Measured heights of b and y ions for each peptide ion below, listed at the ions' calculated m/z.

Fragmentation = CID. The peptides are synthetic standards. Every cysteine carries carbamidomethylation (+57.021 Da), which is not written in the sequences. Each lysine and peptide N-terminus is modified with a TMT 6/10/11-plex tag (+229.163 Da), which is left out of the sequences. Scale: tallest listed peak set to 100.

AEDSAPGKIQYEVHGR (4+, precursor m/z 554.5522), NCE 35
pk 299.16 4 y5++
pk 369.20 5 y3
pk 380.69 3 y6++
pk 430.25 1 b2
pk 444.72 3 y7++
pk 468.27 6 y4
pk 501.26 3 y8++
pk 504.95 100 y11+++
pk 528.63 2 y12+++
pk 545.28 5 b3
pk 597.31 6 y5
pk 607.84 6 b8++
pk 632.31 10 b4
pk 662.02 3 b14+++
pk 664.38 9 b9++
pk 679.89 2 y9++
pk 681.03 2 b15+++
pk 703.35 32 b5
pk 708.40 4 y10++
pk 728.41 7 b10++
pk 756.93 27 y11++
pk 760.37 11 y6
pk 874.47 3 b12++
pk 888.43 4 y7
pk 924.00 2 b13++

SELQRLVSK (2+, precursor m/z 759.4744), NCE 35
pk 317.20 13 b1
pk 376.28 93 y1
pk 416.28 5 y5++
pk 422.25 8 b5++
pk 446.24 39 b2
pk 463.31 71 y2
pk 478.79 5 b6++
pk 480.31 8 y6++
pk 528.32 15 b7++
pk 536.86 100 y7++
pk 559.33 31 b3
pk 562.38 46 y3
pk 571.84 18 b8++
pk 601.38 21 y8++
pk 675.46 69 y4
pk 687.39 30 b4
pk 831.56 18 y5
pk 843.49 44 b5
pk 956.57 15 b6
pk 959.62 18 y6
pk 1055.64 54 b7
pk 1072.70 36 y7
pk 1142.67 41 b8
pk 1201.75 7 y8

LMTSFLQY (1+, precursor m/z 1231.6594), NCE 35
pk 474.29 9 b2
pk 575.34 12 b3
pk 662.37 20 b4
pk 809.44 52 b5
pk 922.53 77 b6
pk 1050.59 100 b7

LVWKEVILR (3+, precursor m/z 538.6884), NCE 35
pk 175.12 11 y1
pk 288.20 2 y2
pk 315.20 5 y5++
pk 343.25 12 b1
pk 401.29 2 y3
pk 442.32 9 b2
pk 493.33 20 b4++
pk 500.36 18 y4
pk 557.85 70 b5++
pk 586.87 22 y7++
pk 607.39 79 b6++
pk 628.40 3 b3
pk 629.40 4 y5
pk 636.41 42 y8++
pk 663.93 100 b7++
pk 720.47 67 b8++
pk 1114.70 1 b5

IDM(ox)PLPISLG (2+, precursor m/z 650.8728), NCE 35
pk 276.16 12 y3
pk 343.25 2 b1
pk 458.28 2 b2
pk 486.29 64 y5
pk 599.38 8 y6
pk 605.32 64 b3
pk 696.43 6 y7
pk 815.45 100 b5
pk 1025.59 42 b7
pk 1112.62 10 b8

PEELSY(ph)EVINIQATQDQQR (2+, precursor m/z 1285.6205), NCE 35
pk 431.24 33 y3
pk 456.27 18 b2
pk 546.26 12 y4
pk 585.31 33 b3
pk 601.30 2 y10++
pk 657.84 2 y11++
pk 674.32 9 y5
pk 698.39 29 b4
pk 707.38 1 y12++
pk 771.90 3 y13++
pk 775.37 24 y6
pk 785.42 16 b5
pk 846.41 52 y7
pk 893.41 3 y14++
pk 936.93 4 y15++
pk 974.47 50 y8
pk 993.47 4 y16++
pk 1028.45 12 b6
pk 1057.99 9 y17++
pk 1087.55 39 y9
pk 1122.51 4 y18++
pk 1157.50 51 b7
pk 1201.59 100 y10
pk 1256.56 58 b8
pk 1314.68 42 y11
pk 1369.65 83 b9
pk 1413.74 24 y12
pk 1483.69 35 b10
pk 1542.79 14 y13
pk 1596.78 46 b11
pk 1724.83 18 b12
pk 1785.82 5 y14
pk 1795.87 10 b13
pk 1872.85 12 y15
pk 1896.92 3 b14
pk 1985.93 10 y16

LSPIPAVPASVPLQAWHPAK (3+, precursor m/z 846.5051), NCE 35
pk 272.69 1 y3++
pk 341.22 8 y4++
pk 343.25 21 b1
pk 376.28 56 y1
pk 430.29 14 b2
pk 434.26 3 y5++
pk 447.31 16 y2
pk 469.77 5 y6++
pk 527.34 17 b3
pk 533.80 3 y7++
pk 544.37 100 y3
pk 590.35 13 y8++
pk 638.87 47 y9++
pk 640.42 50 b4
pk 681.42 34 y4
pk 688.41 13 y10++
pk 731.92 16 y11++
pk 737.48 13 b5
pk 767.44 13 y12++
pk 808.51 40 b6
pk 815.97 36 y13++
pk 865.50 10 y14++
pk 867.50 18 y5
pk 901.02 8 y15++
pk 907.58 73 b7
pk 938.54 20 y6
pk 949.55 27 y16++
pk 997.57 28 b17++
pk 1004.63 8 b8
pk 1006.09 6 y17++
pk 1046.10 6 b18++
pk 1054.61 11 y18++
pk 1066.60 6 y7
pk 1075.67 16 b9
pk 1081.62 20 b19++
pk 1098.13 15 y19++
pk 1162.70 11 b10
pk 1179.68 5 y8
pk 1261.77 45 b11
pk 1276.74 48 y9
pk 1358.82 2 b12
pk 1375.80 3 y10
pk 1462.84 9 y11
pk 1471.91 5 b13
pk 1533.87 16 y12
pk 1599.97 2 b14
pk 1630.93 9 y13
pk 1671.00 4 b15
pk 1857.08 7 b16

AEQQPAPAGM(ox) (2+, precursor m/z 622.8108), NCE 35
pk 223.07 5 y2
pk 294.11 1 y3
pk 391.16 77 y4
pk 430.25 1 b2
pk 462.20 1 y5
pk 558.31 9 b3
pk 559.25 34 y6
pk 686.37 29 b4
pk 687.31 9 y7
pk 783.42 1 b5
pk 815.37 1 y8
pk 854.46 100 b6
pk 951.51 1 b7
pk 1022.55 11 b8
pk 1079.57 6 b9